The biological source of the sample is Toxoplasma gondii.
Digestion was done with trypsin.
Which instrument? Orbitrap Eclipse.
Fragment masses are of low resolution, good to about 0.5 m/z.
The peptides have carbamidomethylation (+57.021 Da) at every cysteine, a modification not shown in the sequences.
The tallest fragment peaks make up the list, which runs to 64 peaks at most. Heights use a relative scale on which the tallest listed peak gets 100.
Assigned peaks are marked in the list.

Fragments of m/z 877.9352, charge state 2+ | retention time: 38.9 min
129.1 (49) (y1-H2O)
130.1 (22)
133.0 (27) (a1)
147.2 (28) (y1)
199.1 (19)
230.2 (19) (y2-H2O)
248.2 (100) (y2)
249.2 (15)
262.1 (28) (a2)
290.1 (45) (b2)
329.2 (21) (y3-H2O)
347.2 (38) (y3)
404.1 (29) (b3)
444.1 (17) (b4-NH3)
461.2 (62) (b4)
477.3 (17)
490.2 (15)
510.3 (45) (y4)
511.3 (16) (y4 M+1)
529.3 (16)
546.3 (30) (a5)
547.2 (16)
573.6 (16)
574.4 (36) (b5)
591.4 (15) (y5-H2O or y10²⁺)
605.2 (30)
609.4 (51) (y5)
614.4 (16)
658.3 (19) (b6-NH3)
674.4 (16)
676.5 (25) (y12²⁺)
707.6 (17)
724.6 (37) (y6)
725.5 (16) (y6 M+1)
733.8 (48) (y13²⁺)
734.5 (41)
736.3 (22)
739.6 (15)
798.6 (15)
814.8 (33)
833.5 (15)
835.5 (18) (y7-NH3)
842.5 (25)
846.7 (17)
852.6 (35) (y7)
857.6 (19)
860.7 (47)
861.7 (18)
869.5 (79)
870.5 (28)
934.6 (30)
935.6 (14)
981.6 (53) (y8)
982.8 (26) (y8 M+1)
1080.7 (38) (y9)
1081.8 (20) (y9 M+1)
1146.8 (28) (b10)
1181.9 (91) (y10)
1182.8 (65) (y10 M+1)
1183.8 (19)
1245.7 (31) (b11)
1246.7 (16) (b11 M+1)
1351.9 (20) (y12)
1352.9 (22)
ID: CENGLTVEKDVYVTK
Estimated probability: 99%
Other contenders: none
Modified residues: only the fixed ones
Elemental formula: C75H123N19O27S
Calculated monoisotopic mass: 1753.8557 Da
Precursor error: +0.1 ppm
Share of listed intensity explained: 65%
Organism: Toxoplasma gondii
Measured neutral mass: 1753.856 Da
Residues the ladder does not order: C1-E2